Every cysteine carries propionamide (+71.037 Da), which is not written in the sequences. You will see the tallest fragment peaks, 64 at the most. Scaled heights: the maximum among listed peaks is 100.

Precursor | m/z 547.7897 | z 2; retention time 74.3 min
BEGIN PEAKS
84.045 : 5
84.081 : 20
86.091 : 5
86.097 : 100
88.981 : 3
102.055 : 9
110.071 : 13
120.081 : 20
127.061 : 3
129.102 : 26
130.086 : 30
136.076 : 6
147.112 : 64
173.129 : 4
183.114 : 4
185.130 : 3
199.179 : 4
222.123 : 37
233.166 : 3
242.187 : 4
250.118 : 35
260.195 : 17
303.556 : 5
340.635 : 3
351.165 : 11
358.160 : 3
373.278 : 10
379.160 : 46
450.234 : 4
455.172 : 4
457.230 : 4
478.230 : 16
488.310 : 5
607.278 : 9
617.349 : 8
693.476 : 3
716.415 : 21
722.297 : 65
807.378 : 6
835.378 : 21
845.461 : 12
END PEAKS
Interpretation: TTFQDELIK
Match probability: 0.95
Mass error: -0.6 ppm
Backbone bonds with an ion: 4 of 8
Protein's organism: Bos taurus
Precursor neutral mass: 1093.565 Da
Order not shown by the fragments: T1-Q4, D5-E6
Peak labels:
84.045,imm E-H2O
84.081,imm K-NH3
86.097,imm L/I
102.055,imm E
120.081,imm F
129.102,y1-H2O
130.086,y1-NH3
147.112,y1
242.187,y2-H2O
260.195,y2
358.160,internal DEL
373.278,y3
450.234,a4
478.230,b4
617.349,y5
722.297,b6
835.378,b7

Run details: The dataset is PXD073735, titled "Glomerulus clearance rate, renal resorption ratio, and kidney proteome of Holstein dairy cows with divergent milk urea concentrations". The sample derives from Bos taurus. Conditions of this sample: strain: German Holstein; material: kidney cortex and medulla; medium: total mixed ration, 15% crude protein. Protease: trypsin. The spectra were recorded on Q Exactive HF.